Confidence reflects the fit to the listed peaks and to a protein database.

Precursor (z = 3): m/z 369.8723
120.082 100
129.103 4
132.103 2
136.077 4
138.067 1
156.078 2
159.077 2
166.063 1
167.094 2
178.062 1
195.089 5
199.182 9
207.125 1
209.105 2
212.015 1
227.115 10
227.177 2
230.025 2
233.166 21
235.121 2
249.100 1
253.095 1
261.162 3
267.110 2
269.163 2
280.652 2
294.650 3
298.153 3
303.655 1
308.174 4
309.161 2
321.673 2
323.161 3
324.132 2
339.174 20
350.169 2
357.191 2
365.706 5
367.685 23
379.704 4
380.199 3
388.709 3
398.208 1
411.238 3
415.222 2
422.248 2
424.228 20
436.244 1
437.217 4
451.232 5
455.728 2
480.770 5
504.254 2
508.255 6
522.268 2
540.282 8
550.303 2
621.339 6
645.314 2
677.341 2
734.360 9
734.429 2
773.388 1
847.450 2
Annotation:
m/z 227.115: y2
m/z 298.153: y3
m/z 411.238: y4
m/z 540.282: y5
m/z 677.341: y6
m/z 339.174: y6 2+
m/z 734.360: y7
m/z 367.685: y7 2+
m/z 847.450: y8
m/z 424.228: y8 2+
m/z 480.770: y9 2+
m/z 261.162: b2
m/z 209.105: y2-H2O
m/z 522.268: y5-H2O
m/z 415.222: y8-H2O 2+
m/z 233.166: a2
m/z 167.094: internal GH-CO
m/z 195.089: internal GH
m/z 199.182: internal LL-CO
m/z 227.177: internal LL
m/z 249.100: internal HE-H2O
m/z 267.110: internal HE
m/z 308.174: internal LGH
m/z 324.132: internal GHE
m/z 437.217: internal LGHE
m/z 451.232: internal HEIA
m/z 120.082: immonium F
Matches:
- FLLGHEIAHA (almost certain, 99%)
Mods: none | Calculated mass: 1106.5873 Da | Matched intensity: 76% | From protein: Metalloendopeptidase OMA1, mitochondrial (OMA1, Q96E52) | Organism: Homo sapiens | Measured neutral mass: 1106.595 Da | Order taken from the database: H9-A10

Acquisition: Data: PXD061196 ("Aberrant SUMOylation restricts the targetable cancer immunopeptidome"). Species sampled: Homo sapiens. The sample: strain: Karpas-1106P; material: cells (cell line); health: primary mediastinal large B-cell lymphoma; extract: HLA class-I bound peptides (W6/32 immunopurification). The peptides were measured without protease digestion. Tandem mass spectra were obtained on Q Exactive by means of HCD fragmentation.